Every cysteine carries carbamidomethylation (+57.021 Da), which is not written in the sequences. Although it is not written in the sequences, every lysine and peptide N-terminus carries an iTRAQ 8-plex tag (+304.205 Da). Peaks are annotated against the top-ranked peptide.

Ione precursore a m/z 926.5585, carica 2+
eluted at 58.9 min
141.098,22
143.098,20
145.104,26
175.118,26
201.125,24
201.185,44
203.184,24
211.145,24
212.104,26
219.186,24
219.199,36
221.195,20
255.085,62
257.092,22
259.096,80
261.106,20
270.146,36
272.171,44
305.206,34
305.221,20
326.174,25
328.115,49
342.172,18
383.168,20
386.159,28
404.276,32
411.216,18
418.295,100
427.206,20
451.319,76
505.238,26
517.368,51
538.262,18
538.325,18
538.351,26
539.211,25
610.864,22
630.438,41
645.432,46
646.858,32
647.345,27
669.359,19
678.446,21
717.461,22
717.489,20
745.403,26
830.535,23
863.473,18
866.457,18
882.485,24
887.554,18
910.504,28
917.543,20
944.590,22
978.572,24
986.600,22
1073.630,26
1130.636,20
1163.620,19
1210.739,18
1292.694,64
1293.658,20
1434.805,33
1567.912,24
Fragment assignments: b1 418.30, y1 451.32, b2 517.37, y2 538.35, b3 645.43, parent-H2O^2 917.54, b5 944.59, b6 1073.63, b7 1130.64, y10 1434.81
Top candidate: IVQWLEGLASK 99%
Modifications: only the fixed ones
Mass error: -3.0 ppm
Matched intensity: 22%
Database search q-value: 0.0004

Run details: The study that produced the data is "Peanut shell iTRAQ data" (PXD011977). Sampled organism(s): Arachis hypogaea. Sample conditions: run type: fraction series; material: shell; extract: high-pH reversed-phase peptide fraction; itraq channels: mixed treatment conditions. Proteins were subjected to digestion with trypsin. The peptides were measured on TripleTOF 5600.